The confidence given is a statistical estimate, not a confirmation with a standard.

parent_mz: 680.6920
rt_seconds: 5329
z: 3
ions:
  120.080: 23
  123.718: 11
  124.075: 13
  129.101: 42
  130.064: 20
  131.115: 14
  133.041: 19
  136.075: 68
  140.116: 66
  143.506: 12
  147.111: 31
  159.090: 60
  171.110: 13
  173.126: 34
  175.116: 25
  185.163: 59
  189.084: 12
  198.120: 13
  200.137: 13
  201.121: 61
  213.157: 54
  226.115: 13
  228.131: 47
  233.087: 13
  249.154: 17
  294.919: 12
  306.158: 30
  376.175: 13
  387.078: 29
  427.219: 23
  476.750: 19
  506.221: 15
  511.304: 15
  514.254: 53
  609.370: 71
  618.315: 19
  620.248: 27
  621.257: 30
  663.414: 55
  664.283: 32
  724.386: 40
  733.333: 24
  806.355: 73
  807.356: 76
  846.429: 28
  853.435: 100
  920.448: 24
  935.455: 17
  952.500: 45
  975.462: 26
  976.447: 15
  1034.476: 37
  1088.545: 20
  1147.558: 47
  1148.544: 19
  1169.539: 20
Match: ERDIPIEVLELDNKNDK
Chance of being right: 99%
Formula: C87H146N24O32
Precursor mass error: +0.3 ppm
Matched intensity: 29%
Bonds covered: 11 of 16
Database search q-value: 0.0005
Neutral mass: 2039.054 Da
Order not shown by the fragments: E1-I4, N13-K14, N15-D16
Peak annotations: y1-H2O at 129.101 | y1 at 147.111 | b5++ at 306.158 | y3 at 376.175 | b7++ at 427.219 | b8++ at 476.750 | b4 at 514.254 | y5 at 618.315 | b6 at 724.386 | y6 at 733.333 | y7 at 846.429 | b7 at 853.435 | b8-NH3 at 935.455 | b8 at 952.500 | y8 at 975.462 | y9 at 1088.545

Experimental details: Sample conditions: organism: Nicotiana benthamiana. Protease: trypsin. The mass spectrometer used was Orbitrap Exploris 480, with HCD as the fragmentation method.